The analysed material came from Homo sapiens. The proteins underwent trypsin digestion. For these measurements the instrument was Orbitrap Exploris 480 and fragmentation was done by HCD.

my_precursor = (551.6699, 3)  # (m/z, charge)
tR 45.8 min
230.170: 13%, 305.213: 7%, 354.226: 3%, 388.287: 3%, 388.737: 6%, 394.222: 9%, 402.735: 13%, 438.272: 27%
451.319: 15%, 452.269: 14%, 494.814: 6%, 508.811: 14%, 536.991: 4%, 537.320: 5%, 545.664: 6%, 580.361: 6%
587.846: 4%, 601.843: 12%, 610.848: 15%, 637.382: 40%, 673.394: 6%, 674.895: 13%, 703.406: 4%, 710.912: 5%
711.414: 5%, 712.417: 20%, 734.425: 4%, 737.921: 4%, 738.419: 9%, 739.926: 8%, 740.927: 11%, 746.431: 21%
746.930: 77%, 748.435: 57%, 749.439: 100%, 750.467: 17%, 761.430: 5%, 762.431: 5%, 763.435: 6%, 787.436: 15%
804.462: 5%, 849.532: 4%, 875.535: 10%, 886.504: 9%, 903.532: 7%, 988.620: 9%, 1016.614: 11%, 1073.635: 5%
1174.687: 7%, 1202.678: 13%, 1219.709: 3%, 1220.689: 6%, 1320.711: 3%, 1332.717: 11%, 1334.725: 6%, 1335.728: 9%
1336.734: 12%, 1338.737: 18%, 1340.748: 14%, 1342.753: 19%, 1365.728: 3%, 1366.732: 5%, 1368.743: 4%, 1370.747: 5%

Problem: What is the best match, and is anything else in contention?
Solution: (tmtpro)-RTQNVLGEK(tmtpro) (confidence 99%)

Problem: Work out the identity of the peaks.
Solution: 451.319 -> y_1, 580.361 -> y_2, 637.382 -> y_3, 750.467 -> y_4, 849.532 -> y_5, 804.462 -> b_4, 402.735 -> b_4²⁺, 903.532 -> b_5, 452.269 -> b_5²⁺, 1016.614 -> b_6, 508.811 -> b_6²⁺, 1073.635 -> b_7, 537.320 -> b_7²⁺, 1202.678 -> b_8, 601.843 -> b_8²⁺, 587.846 -> y_8-H2O²⁺, 673.394 -> b_3-NH3, 787.436 -> b_4-NH3, 394.222 -> b_4-NH3²⁺, 886.504 -> b_5-NH3, 875.535 -> a_5, 988.620 -> a_6, 1174.687 -> a_8, 545.664 -> prec-H2O³⁺, 305.213 -> intact tag

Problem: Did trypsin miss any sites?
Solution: 1, C-terminal to R1.

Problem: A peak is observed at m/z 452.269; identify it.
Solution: Identity of m/z 452.269: b_5²⁺ - the first 5 residues (RTQNV), charge 2+.

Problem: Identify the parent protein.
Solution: Small ribosomal subunit protein uS3 (RPS3, P23396), residues 54 to 62.